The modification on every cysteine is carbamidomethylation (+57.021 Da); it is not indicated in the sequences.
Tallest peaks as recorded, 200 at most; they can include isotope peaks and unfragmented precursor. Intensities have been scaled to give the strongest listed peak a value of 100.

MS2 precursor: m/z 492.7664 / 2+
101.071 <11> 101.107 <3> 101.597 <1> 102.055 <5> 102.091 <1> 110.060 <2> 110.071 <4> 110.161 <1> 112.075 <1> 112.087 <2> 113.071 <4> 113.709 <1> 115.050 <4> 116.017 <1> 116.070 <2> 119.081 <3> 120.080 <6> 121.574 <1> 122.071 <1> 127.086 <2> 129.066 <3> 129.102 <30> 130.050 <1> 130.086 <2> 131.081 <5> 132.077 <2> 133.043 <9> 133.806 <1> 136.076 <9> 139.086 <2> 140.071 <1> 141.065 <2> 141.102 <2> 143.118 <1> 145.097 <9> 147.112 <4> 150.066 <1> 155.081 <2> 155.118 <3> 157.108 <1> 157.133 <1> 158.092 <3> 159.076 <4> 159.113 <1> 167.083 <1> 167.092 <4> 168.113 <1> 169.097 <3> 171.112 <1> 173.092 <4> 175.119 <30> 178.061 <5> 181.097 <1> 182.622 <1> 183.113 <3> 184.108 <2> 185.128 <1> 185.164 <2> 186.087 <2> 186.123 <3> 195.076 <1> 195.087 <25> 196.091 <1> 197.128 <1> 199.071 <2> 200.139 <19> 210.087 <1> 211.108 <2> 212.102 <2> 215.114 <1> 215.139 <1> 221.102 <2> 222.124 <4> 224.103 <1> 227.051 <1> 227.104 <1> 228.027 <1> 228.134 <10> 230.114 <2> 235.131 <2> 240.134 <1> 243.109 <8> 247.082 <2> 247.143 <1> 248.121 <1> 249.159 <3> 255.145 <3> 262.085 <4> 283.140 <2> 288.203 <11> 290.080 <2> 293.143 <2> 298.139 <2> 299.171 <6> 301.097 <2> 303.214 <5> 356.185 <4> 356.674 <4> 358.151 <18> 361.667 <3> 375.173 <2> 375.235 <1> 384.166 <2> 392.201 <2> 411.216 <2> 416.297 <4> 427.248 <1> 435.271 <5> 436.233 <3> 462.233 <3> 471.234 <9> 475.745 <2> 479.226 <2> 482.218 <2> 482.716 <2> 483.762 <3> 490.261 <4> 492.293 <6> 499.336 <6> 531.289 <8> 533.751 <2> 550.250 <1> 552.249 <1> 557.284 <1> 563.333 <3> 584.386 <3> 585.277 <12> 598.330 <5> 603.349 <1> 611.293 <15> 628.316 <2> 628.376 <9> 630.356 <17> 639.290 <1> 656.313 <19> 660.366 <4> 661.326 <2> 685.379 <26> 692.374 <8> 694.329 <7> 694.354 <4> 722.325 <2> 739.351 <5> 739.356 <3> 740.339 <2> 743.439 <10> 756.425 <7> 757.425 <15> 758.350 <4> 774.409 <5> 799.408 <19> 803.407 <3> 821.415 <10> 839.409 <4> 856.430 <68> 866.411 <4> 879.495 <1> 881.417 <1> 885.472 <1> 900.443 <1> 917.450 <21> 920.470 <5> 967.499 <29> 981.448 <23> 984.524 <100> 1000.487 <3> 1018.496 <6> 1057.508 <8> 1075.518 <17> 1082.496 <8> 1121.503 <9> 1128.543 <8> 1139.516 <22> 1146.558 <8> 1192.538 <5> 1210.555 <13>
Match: KGNSYFIR, 0.50 / KGNSYFLR, 0.50
Neutral mass: 983.518 Da
Ion assignments (top candidate): {"175.119": "y1", "288.203": "y2", "435.271": "y3", "598.330": "y4", "799.408": "y6", "856.430": "y7", "186.123": "b2", "157.108": "y1-H2O", "158.092": "y1-NH3", "839.409": "y7-NH3", "168.113": "b2-H2O", "169.097": "b2-NH3", "283.140": "b3-NH3", "101.107": "a1", "483.762": "precursor-H2O++", "984.524": "precursor", "112.087": "immonium R-NH3", "120.080": "immonium F", "136.076": "immonium Y"}

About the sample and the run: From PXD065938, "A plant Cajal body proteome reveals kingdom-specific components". The biological source of the sample is Nicotiana benthamiana. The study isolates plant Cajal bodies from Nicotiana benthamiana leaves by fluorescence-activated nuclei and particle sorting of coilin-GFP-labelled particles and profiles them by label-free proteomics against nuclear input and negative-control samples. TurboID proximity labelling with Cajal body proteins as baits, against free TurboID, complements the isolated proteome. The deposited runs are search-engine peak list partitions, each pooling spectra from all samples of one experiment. Conditions of this sample: material: leaf nuclear fractions and isolated Cajal bodies; extract: fluorescence-activated sorted nuclei and particles, crosslink reversed; method: label-free, Orbitrap Exploris 480, top20 HCD; pooled peak list. The sample was digested using trypsin. Processing: isotope clusters collapsed and converted to charge 1; other peaks left as measured.